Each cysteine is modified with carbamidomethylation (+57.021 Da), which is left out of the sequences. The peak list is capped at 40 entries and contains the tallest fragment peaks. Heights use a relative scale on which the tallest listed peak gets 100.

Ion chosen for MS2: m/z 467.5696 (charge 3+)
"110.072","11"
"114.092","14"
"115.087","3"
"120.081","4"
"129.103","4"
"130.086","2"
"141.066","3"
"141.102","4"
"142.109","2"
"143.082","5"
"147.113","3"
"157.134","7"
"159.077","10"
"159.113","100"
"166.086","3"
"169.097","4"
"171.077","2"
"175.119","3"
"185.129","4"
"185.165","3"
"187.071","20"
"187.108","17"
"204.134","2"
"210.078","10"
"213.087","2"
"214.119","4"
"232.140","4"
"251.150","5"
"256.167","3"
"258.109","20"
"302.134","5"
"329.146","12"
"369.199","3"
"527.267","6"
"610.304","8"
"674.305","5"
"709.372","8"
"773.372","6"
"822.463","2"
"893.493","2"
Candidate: SVDAAAIVM(ox)GTHGR - secure
Calculated monoisotopic mass: 1399.6878 Da
Mass error: -0.6 ppm
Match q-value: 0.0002
Neutral mass: 1399.687 Da
Order not shown by the fragments: S1-V2, A4-I7, G10-T11
Matched peaks:
m/z 110.072: imm. H
m/z 115.087: int(AA-CO)
m/z 141.066: int(GT-H2O)
m/z 143.082: int(AA)
m/z 157.134: int(AI-CO)
m/z 159.077: int(GT)
m/z 159.113: a2
m/z 169.097: b2-H2O
m/z 175.119: y1
m/z 185.129: int(AI)
m/z 187.071: int(DA)
m/z 187.108: b2
m/z 214.119: int(AAA)
m/z 232.140: y2
m/z 256.167: int(AAI)
m/z 258.109: int(DAA)
m/z 302.134: b3
m/z 329.146: y6-NH3++
m/z 369.199: y3
m/z 527.267: y5
m/z 610.304: y6-CH4SO
m/z 674.305: y6
m/z 709.372: y7-CH4SO
m/z 773.372: y7
m/z 822.463: y8-CH4SO
m/z 893.493: y9-CH4SO

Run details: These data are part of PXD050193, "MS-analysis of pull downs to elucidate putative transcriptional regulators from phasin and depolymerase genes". Sample from Cupriavidus necator H16. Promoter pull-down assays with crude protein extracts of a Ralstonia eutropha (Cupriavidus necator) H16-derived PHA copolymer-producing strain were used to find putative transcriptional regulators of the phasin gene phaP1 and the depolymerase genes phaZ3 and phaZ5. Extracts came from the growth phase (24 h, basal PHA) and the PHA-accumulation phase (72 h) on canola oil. Recorded for this sample: strain: Re2058/pCB113 (derived from H16); material: promoter pull-down eluate from crude protein extract; medium: mineral salts medium with canola oil and urea; treatment: promoter DNA pull-down. The digesting enzyme was trypsin. Note that the instrument was Q Exactive HF. These are deconvoluted peaks, so an ion of higher charge, the precursor included, can appear at its 1+ m/z.